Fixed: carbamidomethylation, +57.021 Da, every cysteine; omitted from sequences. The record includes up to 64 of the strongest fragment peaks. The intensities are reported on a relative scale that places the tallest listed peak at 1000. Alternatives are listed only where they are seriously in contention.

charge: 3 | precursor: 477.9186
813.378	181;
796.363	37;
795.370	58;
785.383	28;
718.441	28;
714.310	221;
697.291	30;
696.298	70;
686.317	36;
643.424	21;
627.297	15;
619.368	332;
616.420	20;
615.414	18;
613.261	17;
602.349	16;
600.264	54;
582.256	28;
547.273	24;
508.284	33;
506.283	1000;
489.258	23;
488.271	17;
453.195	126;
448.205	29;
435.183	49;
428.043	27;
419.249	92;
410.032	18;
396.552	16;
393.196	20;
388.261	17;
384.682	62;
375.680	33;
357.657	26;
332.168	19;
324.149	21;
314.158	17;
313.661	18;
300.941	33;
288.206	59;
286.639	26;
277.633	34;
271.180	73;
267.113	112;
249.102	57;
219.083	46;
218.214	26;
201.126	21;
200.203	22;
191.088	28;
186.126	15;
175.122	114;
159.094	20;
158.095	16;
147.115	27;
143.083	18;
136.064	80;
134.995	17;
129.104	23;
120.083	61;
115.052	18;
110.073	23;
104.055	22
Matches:
#1 EHWFNVISMIR - 99%
Formula: C66H98N18O16S; Calculated monoisotopic mass: 1430.7129 Da; Precursor mass error: +14.7 ppm; Cleavages seen: 9 of 10; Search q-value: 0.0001; Protein match: DUF402 family protein (BTBSAS_260002, A0A1D2KWV4); Position in protein: 68-78
Peak identities:
175.122 → y1
288.206 → y2
419.249 → y3
506.283 → y4
619.368 → y5
718.441 → y6
267.113 → b2
453.195 → b3
600.264 → b4
714.310 → b5
357.657 → b5²⁺
813.378 → b6
158.095 → y1-NH3
271.180 → y2-NH3
488.271 → y4-H2O
489.258 → y4-NH3
602.349 → y5-NH3
249.102 → b2-H2O
435.183 → b3-H2O
582.256 → b4-H2O
696.298 → b5-H2O
697.291 → b5-NH3
795.370 → b6-H2O
686.317 → a5
785.383 → a6
191.088 → int. SM-CO
201.126 → int. IS
219.083 → int. SM
314.158 → int. ISM-H2O
324.149 → int. HW
332.168 → int. ISM
448.205 → int. WFN
547.273 → int. WFNV
104.055 → imm(M)
110.073 → imm(H)
120.083 → imm(F)
159.094 → imm(W)

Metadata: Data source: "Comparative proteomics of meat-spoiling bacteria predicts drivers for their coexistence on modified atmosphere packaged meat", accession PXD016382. Recorded for this sample: material: bacterial cells; medium: meat simulation medium; time: exponential growth phase. enzyme=trypsin. Fragmentation by HCD; spectra measured on Q Exactive HF-X.